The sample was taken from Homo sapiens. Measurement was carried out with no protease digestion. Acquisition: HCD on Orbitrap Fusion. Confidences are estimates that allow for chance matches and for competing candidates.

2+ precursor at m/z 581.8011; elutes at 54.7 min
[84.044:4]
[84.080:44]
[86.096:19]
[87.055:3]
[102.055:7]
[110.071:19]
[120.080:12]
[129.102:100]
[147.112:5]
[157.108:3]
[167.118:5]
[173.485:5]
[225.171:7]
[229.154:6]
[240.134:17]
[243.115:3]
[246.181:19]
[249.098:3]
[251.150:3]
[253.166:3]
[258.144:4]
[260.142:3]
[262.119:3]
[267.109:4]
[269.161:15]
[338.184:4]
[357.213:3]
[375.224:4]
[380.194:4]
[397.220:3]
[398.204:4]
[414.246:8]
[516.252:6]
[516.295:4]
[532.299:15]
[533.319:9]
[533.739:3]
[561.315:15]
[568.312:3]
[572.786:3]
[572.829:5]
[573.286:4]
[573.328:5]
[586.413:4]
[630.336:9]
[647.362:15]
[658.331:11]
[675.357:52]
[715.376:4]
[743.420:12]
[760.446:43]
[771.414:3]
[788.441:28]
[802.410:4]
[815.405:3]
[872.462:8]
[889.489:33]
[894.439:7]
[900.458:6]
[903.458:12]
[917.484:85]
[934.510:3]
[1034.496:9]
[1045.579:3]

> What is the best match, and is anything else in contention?
KMTSFGIEHI (high, 99%)

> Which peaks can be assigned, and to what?
84.080: Imm-K-NH3
86.096: Imm-L/I
110.071: Imm-H
269.161: y2
903.458: y8
120.080: Imm-F
1034.496: y9
102.055: Imm-E
894.439: b8
516.252: b9^2+
84.044: Imm-E-H2O
573.286: precursor-NH3^2+
398.204: y3
715.376: y6
802.410: y7
380.194: y3-H2O
260.142: b2
568.312: y5
251.150: y2-H2O
243.115: b2-NH3
Another precursor seems to contribute: RLGSFNLEKV (2+), giving y2 246.181, y3 375.224, b4 414.246, b5 561.315, b6 675.357, b7 788.441, b8 917.484, b9 1045.579